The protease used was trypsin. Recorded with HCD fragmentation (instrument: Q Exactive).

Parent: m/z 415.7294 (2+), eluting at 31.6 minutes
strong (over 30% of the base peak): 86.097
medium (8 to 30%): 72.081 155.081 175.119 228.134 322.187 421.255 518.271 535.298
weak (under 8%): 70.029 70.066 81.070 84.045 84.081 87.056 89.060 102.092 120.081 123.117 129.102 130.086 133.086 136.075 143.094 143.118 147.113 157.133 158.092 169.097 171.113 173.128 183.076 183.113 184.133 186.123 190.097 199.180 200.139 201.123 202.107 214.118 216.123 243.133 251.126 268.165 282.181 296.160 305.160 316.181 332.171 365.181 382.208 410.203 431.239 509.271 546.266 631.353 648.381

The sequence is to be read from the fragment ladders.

With a charge of 2+, the precursor at m/z 415.7294 amounts to 829.444 Da as a neutral molecule.

The y series is read from the C-terminus and starts from water plus a proton (19.018):
y1 175.119: +156.101 = R
y2 322.187: +147.068 = F
y3 421.255: +99.068 = V
y4 535.298: +114.043 = N
y5 648.381: +113.083 = L/I
MH+ minus the last y ion: 182.07 = an open gap

From the N-terminus, the b series, with one proton (1.007) as its origin:
b? 183.076: +182.069 = an open gap
b? 296.160: +113.084 = L/I
b? 410.203: +114.043 = N
b? 509.271: +99.068 = V
Remainder from the last b ion to MH+ minus water: 303.17 = perhaps F + R (order unknown)

Reading, N- to C-terminus: <182.069>LNVFR (unresolved stretches are given as masses). Leu and Ile weigh the same, so both are written L.

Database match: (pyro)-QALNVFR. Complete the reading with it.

Gap 182.069 -> (pyro)-QA (182.069)
The whole peptide comes to 829.445 Da, against 829.444 measured.

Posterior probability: 99%
Assigned peaks: 86.10 immonium L/I | 322.19 y2 | 175.12 y1 | 535.30 y4 | 421.26 y3 | 518.27 y4-NH3 | 72.08 immonium V | 155.08 a2 | 228.13 LN internal | 120.08 immonium F | 305.16 y2-NH3 | 296.16 b3 | 183.08 b2 | 87.06 immonium N | 186.12 NV-CO internal | 268.17 a3 | 158.09 y1-NH3 | 84.05 a1 | 410.20 b4 | 631.35 y5-NH3 | 648.38 y5 | 509.27 b5 | 214.12 NV internal | 382.21 a4 | 316.18 y5-NH3 2+ | 200.14 LN-CO internal